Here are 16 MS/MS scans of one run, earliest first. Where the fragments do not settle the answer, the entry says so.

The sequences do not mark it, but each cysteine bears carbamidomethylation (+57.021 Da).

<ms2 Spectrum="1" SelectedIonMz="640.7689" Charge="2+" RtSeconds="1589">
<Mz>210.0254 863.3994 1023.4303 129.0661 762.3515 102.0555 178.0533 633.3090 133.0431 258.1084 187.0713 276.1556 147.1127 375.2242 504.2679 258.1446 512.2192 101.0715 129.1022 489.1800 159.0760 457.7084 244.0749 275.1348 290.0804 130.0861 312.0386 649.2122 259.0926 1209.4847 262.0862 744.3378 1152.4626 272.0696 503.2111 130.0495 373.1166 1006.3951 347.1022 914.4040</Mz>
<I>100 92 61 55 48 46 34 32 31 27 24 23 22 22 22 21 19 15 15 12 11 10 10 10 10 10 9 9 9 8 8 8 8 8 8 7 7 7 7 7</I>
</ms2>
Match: AGECTEEEVEK
Probability correct: 99%
Observed mass: 1279.523 Da
Assignments:
a2 101.0715
imm. E 102.0555
b2 129.0661
y1-18 129.1022
y1-17 130.0861
imm. C(cam) 133.0431
y1 147.1127
internal-GE-28 159.0760
internal-GE 187.0713
internal-CT-18 244.0749
b3 258.1084
y2-18 258.1446
internal-EE 259.0926
internal-CT 262.0862
internal-EC-18 272.0696
y2 276.1556
internal-EC 290.0804
internal-GEC 347.1022
y3 375.2242
internal-TEEE 489.1800
y8-18^2 503.2111
y4 504.2679
y8^2 512.2192
y5 633.3090
y6-18 744.3378
y6 762.3515
y7 863.3994
y8-17 1006.3951
y8 1023.4303
y9 1152.4626
y10 1209.4847

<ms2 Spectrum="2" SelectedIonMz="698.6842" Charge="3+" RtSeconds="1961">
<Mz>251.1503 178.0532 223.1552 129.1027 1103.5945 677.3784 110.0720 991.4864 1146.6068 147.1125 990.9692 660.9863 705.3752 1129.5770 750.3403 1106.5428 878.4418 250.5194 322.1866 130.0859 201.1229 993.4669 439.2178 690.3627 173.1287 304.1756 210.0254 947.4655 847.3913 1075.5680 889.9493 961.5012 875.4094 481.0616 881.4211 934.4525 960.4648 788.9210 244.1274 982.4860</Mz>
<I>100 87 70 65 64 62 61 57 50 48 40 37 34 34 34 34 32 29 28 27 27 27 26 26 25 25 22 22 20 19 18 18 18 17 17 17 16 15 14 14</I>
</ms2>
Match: ISDSDKQTILDKCNDTIK
Probability correct: 99%
Observed mass: 2093.031 Da
Assignments:
y1-18 129.1027
y1-17 130.0859
y1 147.1125
a2 173.1287
b2 201.1229
y17^3 660.9863
y6 750.3403
y13^2 788.9210
b8 875.4094
y7 878.4418
y15^2 889.9493
y16^2 947.4655
y17^2 990.9692
y8 993.4669
y9 1106.5428

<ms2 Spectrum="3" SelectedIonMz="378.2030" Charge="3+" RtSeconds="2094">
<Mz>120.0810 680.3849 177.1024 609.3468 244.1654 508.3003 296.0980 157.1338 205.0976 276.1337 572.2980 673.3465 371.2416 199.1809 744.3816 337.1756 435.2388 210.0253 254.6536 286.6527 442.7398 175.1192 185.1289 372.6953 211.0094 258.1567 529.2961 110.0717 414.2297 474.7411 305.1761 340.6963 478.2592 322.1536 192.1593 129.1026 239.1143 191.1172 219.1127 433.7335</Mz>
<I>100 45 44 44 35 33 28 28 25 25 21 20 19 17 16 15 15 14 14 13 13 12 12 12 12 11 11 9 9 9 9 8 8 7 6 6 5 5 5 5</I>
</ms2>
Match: IAGFATHLM[+15.9949]R
Probability correct: 99%
Observed mass: 1131.587 Da
Assignments:
imm. H 110.0717
imm. F 120.0810
a2 157.1338
y1 175.1192
b2 185.1289
y4-64^2 254.6536
y2-64 258.1567
internal-AGF 276.1337
y4^2 286.6527
y5-64^2 305.1761
y2 322.1536
y5^2 337.1756
y6-64^2 340.6963
y3-64 371.2416
y6^2 372.6953
y3 435.2388
y8-64^2 442.7398
y8^2 474.7411
y4-64 508.3003
y4 572.2980
y5-64 609.3468
y5 673.3465
y6-64 680.3849
y6 744.3816

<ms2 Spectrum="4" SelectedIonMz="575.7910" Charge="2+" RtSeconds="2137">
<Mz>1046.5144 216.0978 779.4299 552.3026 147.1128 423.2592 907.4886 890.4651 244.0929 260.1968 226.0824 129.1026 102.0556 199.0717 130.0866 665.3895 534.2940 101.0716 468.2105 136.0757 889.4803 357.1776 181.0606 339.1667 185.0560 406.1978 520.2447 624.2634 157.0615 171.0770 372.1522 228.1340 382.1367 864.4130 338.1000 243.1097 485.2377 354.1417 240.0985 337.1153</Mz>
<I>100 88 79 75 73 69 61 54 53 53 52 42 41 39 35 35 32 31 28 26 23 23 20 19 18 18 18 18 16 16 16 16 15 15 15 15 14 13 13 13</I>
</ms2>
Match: NEQNIEYLK
Probability correct: 98%
Observed mass: 1149.567 Da
Assignments:
imm. Q 101.0716
imm. E 102.0556
y1-18 129.1026
y1-17 130.0866
imm. Y 136.0757
y1 147.1128
a2 216.0978
b2-18 226.0824
internal-NI 228.1340
internal-QN 243.1097
b2 244.0929
y2 260.1968
internal-NIE-18 339.1667
b3-18 354.1417
internal-NIE 357.1776
b3 372.1522
internal-IEY 406.1978
y3 423.2592
internal-EQNI 485.2377
y4-18 534.2940
y4 552.3026
y5 665.3895
y6 779.4299
y7-18 889.4803
y7-17 890.4651
y7 907.4886

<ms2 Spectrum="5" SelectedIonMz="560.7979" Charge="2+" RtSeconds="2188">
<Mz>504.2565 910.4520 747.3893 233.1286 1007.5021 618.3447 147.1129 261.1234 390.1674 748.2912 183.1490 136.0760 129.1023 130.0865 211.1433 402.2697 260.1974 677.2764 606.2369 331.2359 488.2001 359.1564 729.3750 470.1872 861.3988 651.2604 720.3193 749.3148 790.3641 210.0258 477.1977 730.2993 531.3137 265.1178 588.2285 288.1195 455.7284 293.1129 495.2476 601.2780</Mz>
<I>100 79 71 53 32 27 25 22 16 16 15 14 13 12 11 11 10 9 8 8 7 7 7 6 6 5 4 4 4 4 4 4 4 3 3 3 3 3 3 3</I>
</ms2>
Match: IPYESEAAIK
Probability correct: 99%
Observed mass: 1119.581 Da
Assignments:
y1-18 129.1023
y1-17 130.0865
imm. Y 136.0760
y1 147.1129
a2 183.1490
b2 211.1433
internal-PY-28 233.1286
y2 260.1974
internal-PY 261.1234
internal-YE-28 265.1178
internal-SEA 288.1195
internal-YE 293.1129
y3 331.2359
internal-SEAA 359.1564
internal-PYE 390.1674
y4 402.2697
y8^2 455.7284
internal-PYES 477.1977
y9-18^2 495.2476
y9^2 504.2565
y5 531.3137
internal-PYESE 606.2369
y6 618.3447
internal-PYESEA 677.2764
y7-18 729.3750
y7 747.3893
b7 790.3641
b8 861.3988
y8 910.4520
y9 1007.5021

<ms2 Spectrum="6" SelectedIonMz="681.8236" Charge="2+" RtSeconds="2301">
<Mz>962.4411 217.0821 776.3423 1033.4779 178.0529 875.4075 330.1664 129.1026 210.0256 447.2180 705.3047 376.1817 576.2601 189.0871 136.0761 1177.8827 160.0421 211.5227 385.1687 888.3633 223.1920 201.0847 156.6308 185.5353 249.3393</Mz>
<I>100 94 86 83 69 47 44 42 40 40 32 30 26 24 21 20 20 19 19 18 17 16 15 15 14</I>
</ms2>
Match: TDIASVAEEANDK
Probability correct: 99%
Observed mass: 1361.633 Da
Assignments:
y1-18 129.1026
a2 189.0871
internal-AE 201.0847
b2 217.0821
b3 330.1664
y3 376.1817
y4 447.2180
y5 576.2601
y6 705.3047
y7 776.3423
y8 875.4075
y9 962.4411
y10 1033.4779

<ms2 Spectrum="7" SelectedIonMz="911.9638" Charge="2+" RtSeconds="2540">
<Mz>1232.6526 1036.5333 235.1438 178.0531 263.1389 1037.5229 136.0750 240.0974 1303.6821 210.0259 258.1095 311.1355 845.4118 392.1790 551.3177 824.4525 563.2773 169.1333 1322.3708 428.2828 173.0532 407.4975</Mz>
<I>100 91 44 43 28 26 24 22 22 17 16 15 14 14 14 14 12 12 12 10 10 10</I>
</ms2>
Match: YVEQAPVPDTATYIQK
Probability correct: 90%
Observed mass: 1821.913 Da
Assignments:
imm. Y 136.0750
a2 235.1438
internal-EQ-18 240.0974
internal-EQ 258.1095
b2 263.1389
b3 392.1790
y4 551.3177
y7 824.4525
y9 1036.5333
y11 1232.6526
y12 1303.6821

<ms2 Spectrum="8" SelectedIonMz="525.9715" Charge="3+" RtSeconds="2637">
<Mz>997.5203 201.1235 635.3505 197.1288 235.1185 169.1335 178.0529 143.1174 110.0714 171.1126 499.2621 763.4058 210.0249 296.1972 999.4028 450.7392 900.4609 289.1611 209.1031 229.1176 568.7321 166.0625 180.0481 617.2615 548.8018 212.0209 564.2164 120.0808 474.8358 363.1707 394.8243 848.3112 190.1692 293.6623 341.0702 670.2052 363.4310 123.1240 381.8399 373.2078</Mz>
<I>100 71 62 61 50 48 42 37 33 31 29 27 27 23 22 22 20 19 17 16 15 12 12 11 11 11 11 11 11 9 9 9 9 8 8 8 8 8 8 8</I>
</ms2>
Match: GLLPVVPHQPYTVR
Probability correct: 90%
Observed mass: 1574.893 Da
Assignments:
imm. H 110.0714
a2 143.1174
b2 171.1126
internal-PVV 296.1972
y6-18^2 373.2078
y7^2 450.7392
y8^2 499.2621
y9^2 548.8018
y5 635.3505
y6 763.4058
y7 900.4609
y8 997.5203

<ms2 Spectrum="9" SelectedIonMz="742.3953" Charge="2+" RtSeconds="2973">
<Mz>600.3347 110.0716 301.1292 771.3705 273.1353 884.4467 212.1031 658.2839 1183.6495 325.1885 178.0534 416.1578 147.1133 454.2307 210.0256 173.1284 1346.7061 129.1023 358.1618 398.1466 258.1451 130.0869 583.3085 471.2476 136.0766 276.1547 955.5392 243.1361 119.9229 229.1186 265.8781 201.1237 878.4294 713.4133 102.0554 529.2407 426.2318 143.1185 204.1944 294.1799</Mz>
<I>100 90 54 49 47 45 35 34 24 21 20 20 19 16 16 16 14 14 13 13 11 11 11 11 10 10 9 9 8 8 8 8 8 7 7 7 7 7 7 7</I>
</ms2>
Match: HYDLELIPNLEK
Probability correct: 99%
Observed mass: 1482.776 Da
Assignments:
imm. E 102.0554
imm. H 110.0716
y1-18 129.1023
y1-17 130.0869
imm. Y 136.0766
y1 147.1133
internal-DL-28 201.1237
internal-PN 212.1031
internal-DL 229.1186
internal-LE 243.1361
y2-18 258.1451
a2 273.1353
y2 276.1547
b2 301.1292
internal-IPN 325.1885
internal-DLE 358.1618
b3-18 398.1466
b3 416.1578
internal-PNLE 454.2307
internal-DLEL 471.2476
b4 529.2407
y5-17 583.3085
y5 600.3347
b5 658.2839
y6 713.4133
b6 771.3705
b7 884.4467
y8 955.5392
y10 1183.6495
y11 1346.7061

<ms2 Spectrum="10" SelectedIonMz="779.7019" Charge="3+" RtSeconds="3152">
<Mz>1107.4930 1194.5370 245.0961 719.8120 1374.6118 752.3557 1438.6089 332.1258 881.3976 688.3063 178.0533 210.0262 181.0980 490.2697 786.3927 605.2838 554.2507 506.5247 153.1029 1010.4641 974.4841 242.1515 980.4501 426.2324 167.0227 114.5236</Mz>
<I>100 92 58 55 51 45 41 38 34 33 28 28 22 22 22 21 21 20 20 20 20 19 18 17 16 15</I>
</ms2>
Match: LQTTDNLLPM[+15.9949]SPEEFDEVSR
Probability correct: 90%
Organism: Homo sapiens
Observed mass: 2336.084 Da
Assignments:
b2 242.1515
internal-PM[+15.9949] 245.0961
internal-PM[+15.9949]S 332.1258
b4-18 426.2324
y4 490.2697
y9^2 554.2507
y5 605.2838
y12^2 719.8120
y6 752.3557
b7 786.3927
y7 881.3976
y9 1107.4930
y10 1194.5370
y12-64 1374.6118
y12 1438.6089

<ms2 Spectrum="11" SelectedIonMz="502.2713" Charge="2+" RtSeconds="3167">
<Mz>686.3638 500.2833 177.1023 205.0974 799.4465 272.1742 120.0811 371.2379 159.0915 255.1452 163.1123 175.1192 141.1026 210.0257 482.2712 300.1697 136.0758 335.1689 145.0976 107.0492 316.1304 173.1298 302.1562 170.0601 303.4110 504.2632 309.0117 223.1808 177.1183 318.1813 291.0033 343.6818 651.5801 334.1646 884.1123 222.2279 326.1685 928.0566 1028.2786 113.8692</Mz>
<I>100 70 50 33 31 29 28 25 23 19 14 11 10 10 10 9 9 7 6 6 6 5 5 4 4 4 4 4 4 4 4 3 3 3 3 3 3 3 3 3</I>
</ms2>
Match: GFLWEVPR
Probability correct: 99%
Observed mass: 1002.528 Da
Assignments:
imm. F 120.0811
imm. W 159.0915
y1 175.1192
a2 177.1023
b2 205.0974
y2-17 255.1452
y2 272.1742
b3-18 300.1697
internal-WE 316.1304
b3 318.1813
internal-EVP 326.1685
y5-17^2 335.1689
y5^2 343.6818
y3 371.2379
y4-18 482.2712
y4 500.2833
b4 504.2632
y5 686.3638
y6 799.4465

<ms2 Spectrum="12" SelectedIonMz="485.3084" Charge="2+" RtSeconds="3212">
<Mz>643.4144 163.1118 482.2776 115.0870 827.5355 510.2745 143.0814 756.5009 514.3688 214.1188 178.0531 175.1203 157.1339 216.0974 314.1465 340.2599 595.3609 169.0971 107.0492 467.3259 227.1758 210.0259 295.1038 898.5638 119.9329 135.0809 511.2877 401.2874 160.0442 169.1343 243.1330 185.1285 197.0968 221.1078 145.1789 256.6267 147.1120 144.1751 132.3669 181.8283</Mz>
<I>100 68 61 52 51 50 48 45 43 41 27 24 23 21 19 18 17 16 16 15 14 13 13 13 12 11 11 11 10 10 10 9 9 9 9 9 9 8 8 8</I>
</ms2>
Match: AAALELLLR
Probability correct: 99%
Observed mass: 968.602 Da
Assignments:
a2 115.0870
b2 143.0814
internal-AL-28 157.1339
y1 175.1203
internal-AL 185.1285
b3 214.1188
internal-LL 227.1758
internal-LE 243.1330
internal-LLL 340.2599
y3 401.2874
y4 514.3688
y5 643.4144
y6 756.5009
y7 827.5355
y8 898.5638

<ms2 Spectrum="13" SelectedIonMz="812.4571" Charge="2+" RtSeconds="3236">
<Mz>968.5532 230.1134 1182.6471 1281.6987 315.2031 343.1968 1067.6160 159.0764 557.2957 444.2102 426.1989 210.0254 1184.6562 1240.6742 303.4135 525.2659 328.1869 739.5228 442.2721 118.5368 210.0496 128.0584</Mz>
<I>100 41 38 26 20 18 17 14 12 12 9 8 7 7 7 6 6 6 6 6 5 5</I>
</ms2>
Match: TGAIVDVPVGEQLLGR
Probability correct: 45%
Close rivals: TGAIVDVPVGEQILGR 45%
I/L variants: identical fragment masses.
Observed mass: 1622.900 Da
Assignments (best match):
b2 159.0764
b3 230.1134
a4 315.2031
internal-IVD 328.1869
b4 343.1968
b6 557.2957
y9 968.5532
y10 1067.6160
y11 1182.6471

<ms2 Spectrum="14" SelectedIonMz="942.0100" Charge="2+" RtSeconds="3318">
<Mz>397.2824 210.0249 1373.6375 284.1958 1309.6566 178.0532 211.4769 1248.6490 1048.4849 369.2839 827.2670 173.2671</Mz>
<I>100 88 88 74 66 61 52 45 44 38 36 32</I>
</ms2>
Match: IILGLPVEPVNVM[+15.9949]AGCGK
Probability correct: 60%
Observed mass: 1882.005 Da
Assignments:
internal-ILG 284.1958
a4 369.2839
b4 397.2824
y10 1048.4849
y13-64 1309.6566
y13 1373.6375

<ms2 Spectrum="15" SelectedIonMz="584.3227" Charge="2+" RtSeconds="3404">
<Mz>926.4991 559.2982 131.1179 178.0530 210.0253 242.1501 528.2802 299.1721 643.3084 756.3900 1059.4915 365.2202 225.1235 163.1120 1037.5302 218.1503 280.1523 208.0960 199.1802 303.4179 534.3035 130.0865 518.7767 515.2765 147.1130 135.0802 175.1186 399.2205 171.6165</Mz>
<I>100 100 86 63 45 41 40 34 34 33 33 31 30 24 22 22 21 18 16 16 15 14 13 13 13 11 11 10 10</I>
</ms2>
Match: LQGLLDYFAK
Probability correct: 99%
Observed mass: 1166.631 Da
Assignments:
y1-17 130.0865
y1 147.1130
y2 218.1503
b2-17 225.1235
b2 242.1501
b3 299.1721
y3 365.2202
y9-18^2 518.7767
y4 528.2802
y5 643.3084
y6 756.3900
y8 926.4991
y9-17 1037.5302

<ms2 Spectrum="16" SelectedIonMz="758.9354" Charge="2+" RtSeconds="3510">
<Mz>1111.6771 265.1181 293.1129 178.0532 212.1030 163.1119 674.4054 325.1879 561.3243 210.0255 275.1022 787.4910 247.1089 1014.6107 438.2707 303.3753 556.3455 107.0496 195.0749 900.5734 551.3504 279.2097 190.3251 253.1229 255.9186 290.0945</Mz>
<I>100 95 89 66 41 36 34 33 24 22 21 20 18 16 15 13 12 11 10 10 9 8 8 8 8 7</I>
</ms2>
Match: EYIPNLILATELK
Probability correct: 99%
Observed mass: 1515.856 Da
Assignments:
internal-PN 212.1030
a2 265.1181
b2-18 275.1022
b2 293.1129
internal-IPN 325.1879
internal-IPNL 438.2707
internal-PNLIL 551.3504
y10^2 556.3455
y5 561.3243
y6 674.4054
y7 787.4910
y8 900.5734
y9 1014.6107
y10 1111.6771

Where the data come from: Digested with trypsin. The fragmentation method was HCD, and the measurements were made on Q Exactive.